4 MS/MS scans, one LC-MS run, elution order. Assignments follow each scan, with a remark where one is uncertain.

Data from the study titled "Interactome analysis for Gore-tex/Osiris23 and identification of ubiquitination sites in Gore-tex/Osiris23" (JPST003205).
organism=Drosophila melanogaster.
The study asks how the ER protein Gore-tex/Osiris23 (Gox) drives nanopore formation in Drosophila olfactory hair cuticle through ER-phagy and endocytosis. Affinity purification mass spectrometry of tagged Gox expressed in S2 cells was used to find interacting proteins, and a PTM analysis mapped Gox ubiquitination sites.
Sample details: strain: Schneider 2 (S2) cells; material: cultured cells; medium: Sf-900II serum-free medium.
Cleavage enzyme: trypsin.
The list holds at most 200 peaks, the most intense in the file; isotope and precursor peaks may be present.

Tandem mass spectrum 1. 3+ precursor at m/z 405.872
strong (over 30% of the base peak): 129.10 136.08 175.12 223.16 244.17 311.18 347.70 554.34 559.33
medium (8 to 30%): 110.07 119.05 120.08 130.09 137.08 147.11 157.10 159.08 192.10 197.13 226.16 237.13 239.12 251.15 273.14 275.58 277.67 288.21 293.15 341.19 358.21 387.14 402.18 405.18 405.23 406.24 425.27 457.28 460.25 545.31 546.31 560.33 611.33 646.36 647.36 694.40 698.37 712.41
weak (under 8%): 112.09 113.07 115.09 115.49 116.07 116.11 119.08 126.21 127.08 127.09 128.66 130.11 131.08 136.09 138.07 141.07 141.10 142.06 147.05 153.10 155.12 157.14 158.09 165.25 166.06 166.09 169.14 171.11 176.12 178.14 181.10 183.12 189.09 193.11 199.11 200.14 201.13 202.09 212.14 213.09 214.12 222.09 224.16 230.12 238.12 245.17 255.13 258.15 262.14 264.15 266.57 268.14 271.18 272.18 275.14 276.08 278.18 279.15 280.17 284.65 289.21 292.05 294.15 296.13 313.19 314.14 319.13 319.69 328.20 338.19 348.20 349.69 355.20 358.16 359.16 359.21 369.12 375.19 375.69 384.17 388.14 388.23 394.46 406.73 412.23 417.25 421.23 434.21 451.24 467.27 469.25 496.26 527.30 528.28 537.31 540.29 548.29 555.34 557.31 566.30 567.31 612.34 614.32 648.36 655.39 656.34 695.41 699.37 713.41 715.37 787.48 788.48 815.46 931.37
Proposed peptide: YTHVTGPSEPK (0.98)
Molecular formula: C54H82N14O18
Observed mass: 1214.594 Da
Residues whose order the peaks leave open: Y1-H3, S8-E9
Peak labels:
immonium H	110.07
y1-H2O	129.10
y1-NH3	130.09
y1-H2O 13C	130.11
immonium Y	136.08
immonium Y 13C	137.08
y1	147.11
y2-H2O	226.16
a2	237.13
y2	244.17
y2 13C	245.17
internal VTG	258.15
y5++	279.15
internal PSE-H2O	296.13
internal PSE	314.14
internal THV	338.19
y3-H2O	355.20
b3-H2O	384.17
b3	402.18
y4	460.25
y6	614.32
y7	715.37

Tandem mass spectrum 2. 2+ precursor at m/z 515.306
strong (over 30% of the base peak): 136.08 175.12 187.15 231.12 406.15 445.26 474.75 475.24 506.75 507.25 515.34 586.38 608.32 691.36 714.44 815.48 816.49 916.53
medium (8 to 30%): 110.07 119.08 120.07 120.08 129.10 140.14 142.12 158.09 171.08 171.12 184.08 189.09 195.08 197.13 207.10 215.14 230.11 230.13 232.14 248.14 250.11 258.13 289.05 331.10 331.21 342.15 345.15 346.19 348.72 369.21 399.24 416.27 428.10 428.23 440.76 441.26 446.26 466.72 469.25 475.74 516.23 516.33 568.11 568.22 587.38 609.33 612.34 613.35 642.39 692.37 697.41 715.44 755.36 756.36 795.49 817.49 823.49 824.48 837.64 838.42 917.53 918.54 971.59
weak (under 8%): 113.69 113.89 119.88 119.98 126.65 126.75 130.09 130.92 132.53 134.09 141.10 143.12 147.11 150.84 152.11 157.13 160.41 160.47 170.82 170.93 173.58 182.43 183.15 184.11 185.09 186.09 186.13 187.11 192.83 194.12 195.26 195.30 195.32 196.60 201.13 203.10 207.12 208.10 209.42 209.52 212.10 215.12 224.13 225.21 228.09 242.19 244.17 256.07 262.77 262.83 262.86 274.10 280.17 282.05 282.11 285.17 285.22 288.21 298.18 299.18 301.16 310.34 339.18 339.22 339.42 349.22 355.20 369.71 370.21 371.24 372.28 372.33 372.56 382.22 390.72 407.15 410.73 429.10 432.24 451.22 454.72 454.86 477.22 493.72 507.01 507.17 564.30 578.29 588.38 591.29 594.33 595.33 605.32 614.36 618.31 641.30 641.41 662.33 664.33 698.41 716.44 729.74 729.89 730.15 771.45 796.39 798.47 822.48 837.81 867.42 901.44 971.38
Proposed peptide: ITTQAVQIR (0.99)
Molecular formula: C44H80N14O14
Observed mass: 1028.597 Da
Residues whose order the peaks leave open: A5-V6
Peak labels:
y1-NH3	158.09
y1	175.12
a2	187.15
b2-H2O	197.13
b2	215.14
y2	288.21
b3-H2O	298.18
internal QAV	299.18
internal TQA	301.16
y3-NH3	399.24
y3	416.27
y5	586.38
y5 13C	587.38
y6-NH3	697.41
y6-NH3 13C	698.41
y6	714.44
y6 13C	715.44
y6 13C2	716.44
y7	815.48
y7 13C	816.49
y7 13C2	817.49
y8	916.53
y8 13C	917.53
y8 13C2	918.54

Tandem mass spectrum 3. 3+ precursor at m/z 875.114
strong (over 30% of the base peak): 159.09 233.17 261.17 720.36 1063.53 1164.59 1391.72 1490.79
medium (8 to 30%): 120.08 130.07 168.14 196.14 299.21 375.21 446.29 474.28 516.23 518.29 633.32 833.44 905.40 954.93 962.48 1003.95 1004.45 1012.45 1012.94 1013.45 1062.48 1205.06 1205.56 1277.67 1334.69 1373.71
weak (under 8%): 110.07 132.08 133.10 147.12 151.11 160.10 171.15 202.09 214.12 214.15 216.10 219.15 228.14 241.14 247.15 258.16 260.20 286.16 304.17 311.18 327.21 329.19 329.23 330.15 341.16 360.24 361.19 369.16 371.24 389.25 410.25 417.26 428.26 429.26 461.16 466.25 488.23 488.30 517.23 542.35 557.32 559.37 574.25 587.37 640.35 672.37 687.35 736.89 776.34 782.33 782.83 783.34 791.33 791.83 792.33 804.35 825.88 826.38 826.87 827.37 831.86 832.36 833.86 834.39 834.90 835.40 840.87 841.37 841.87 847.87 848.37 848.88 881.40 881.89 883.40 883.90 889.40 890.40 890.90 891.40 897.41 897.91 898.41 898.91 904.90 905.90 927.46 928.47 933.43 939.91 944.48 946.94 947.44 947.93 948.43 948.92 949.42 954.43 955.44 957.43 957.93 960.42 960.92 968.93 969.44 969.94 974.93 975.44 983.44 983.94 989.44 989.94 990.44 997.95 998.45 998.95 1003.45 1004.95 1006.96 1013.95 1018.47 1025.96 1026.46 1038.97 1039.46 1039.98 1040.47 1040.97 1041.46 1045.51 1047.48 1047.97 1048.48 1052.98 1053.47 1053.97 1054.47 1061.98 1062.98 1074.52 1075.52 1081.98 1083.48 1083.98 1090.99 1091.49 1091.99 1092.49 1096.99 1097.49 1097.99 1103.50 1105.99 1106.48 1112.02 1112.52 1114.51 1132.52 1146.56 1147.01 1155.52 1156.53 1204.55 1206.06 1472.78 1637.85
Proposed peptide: none found
Observed mass: 2622.320 Da

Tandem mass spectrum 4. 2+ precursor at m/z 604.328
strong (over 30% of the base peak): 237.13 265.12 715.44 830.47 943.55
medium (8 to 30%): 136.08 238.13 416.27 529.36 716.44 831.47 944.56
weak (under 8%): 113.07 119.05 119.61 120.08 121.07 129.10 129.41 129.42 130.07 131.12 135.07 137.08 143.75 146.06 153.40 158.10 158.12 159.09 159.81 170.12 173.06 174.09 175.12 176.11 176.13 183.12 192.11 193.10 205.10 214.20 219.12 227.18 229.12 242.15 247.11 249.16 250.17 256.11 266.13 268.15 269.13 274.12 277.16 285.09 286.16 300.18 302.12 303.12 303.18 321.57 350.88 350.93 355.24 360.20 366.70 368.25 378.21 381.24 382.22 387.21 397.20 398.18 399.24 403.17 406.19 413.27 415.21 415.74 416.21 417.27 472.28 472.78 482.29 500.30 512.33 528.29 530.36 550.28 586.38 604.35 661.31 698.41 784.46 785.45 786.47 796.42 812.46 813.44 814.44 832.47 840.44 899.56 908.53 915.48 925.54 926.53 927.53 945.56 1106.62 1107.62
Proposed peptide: unidentified
Observed mass: 1206.641 Da